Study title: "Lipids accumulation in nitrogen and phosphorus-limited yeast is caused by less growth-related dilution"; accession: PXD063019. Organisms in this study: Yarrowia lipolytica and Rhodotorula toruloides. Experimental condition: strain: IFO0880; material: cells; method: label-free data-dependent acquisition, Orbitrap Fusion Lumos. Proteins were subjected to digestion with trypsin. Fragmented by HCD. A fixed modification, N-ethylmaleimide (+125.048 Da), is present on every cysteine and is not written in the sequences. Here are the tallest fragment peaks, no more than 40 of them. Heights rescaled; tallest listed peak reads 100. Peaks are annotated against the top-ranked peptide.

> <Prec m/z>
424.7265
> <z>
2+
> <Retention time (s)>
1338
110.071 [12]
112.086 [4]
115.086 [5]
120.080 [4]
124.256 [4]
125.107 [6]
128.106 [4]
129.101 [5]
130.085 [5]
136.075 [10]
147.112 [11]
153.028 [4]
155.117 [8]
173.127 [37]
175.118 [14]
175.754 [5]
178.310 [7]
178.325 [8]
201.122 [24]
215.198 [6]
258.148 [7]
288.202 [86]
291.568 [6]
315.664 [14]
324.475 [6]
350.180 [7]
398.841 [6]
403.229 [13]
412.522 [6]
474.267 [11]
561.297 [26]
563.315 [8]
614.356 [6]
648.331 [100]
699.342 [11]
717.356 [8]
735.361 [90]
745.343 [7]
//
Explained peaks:
175.118: y1 +R
288.202: y2 +L
403.229: y3 +D
474.267: y4 +A
561.297: y5 +S
648.331: y6 +S
735.361: y7 +S
201.122: b2 +LS
315.664: y6-H2O^2+
717.356: y7-H2O
173.127: a2
112.086: immonium R-NH3
Call: LSSSADLR, 99%
Modifications: none
Elemental formula: C34H61N11O14
Explained intensity: 71%
Neutral mass: 847.438 Da